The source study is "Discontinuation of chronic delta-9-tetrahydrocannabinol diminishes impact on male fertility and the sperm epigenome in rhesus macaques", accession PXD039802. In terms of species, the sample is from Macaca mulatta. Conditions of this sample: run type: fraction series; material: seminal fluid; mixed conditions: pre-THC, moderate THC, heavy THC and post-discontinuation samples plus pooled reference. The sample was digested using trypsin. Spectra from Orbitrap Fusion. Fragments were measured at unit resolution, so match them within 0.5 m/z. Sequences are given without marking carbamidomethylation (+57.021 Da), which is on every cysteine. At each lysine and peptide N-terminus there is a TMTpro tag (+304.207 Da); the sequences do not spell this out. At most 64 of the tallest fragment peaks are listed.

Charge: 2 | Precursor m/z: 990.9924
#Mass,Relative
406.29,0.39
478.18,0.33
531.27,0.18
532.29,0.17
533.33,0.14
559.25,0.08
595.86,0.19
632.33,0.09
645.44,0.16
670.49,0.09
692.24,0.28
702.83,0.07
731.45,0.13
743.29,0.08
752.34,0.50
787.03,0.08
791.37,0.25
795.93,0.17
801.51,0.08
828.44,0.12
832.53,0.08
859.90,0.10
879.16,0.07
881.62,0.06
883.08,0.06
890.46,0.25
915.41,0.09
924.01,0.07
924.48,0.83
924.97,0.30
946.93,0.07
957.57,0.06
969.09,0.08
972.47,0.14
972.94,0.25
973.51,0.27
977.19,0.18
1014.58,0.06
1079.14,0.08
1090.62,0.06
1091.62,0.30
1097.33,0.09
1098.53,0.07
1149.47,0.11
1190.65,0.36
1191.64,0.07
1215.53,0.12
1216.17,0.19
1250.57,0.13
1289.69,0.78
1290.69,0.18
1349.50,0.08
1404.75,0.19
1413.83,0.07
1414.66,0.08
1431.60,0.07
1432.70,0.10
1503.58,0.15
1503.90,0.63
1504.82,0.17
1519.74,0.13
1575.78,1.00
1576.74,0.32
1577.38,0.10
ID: TPEVTCVVVDVSQED
Assignment confidence: confident
Could also be: none
Modified residues: only the fixed ones
Formula: C77[13C]7H138N18[15N]2O32S
Bond coverage: 9 of 14
Residues the ladder does not order: P2-E3, C6-V7, S12-D15
What each peak is:
ion	m/z
b1	406.29
y4	478.18
y5-H2O	559.25
b3	632.33
y6	692.24
b4	731.45
y7	791.37
b5	832.53
y8	890.46
y9-NH3	972.47
b7	1091.62
y10	1149.47
b8	1190.65
b8 M+1	1191.64
y11	1250.57
b9	1289.69
b9 M+1	1290.69
b10	1404.75
b11	1503.90
b11 M+1	1504.82
y14	1575.78
y14 M+1	1576.74